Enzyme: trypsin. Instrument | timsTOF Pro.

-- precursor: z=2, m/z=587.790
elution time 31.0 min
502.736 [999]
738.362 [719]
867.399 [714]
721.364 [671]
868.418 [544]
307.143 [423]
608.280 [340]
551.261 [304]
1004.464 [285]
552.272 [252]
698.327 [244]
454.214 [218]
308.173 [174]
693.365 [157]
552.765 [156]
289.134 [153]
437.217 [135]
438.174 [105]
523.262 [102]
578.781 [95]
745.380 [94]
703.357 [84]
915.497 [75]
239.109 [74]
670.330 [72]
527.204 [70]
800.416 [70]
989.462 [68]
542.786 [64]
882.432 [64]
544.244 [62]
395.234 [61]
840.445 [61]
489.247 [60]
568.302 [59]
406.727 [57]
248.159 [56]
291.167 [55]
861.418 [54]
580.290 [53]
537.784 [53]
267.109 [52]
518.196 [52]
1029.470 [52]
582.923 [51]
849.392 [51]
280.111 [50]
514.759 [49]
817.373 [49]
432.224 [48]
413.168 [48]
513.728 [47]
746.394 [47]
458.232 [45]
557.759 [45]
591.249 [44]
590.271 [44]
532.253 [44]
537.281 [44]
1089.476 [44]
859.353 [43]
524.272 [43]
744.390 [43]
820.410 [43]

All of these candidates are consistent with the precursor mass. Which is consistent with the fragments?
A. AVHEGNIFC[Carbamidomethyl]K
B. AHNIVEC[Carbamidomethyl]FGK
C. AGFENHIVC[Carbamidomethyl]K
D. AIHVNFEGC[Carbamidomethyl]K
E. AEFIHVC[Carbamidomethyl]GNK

A.

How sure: 99%
Annotated peaks:
mz,ion
307.143,y2 +C[Carbamidomethyl]K
454.214,y3 +F
738.362,y6 +GNI
867.399,y7 +E
1004.464,y8 +H
502.736,y8(2+)
552.272,y9(2+) +V
308.173,b3 +AVH
437.217,b4 +E
608.280,b6 +GN
721.364,b7 +I
868.418,b8 +F
289.134,y2-H2O
849.392,y7-H2O
590.271,b6-H2O
591.249,b6-NH3
703.357,b7-H2O
693.365,a7
578.781,precursor-H2O(2+)
267.109,HE internal
432.224,GNIF internal
438.174,HEGN internal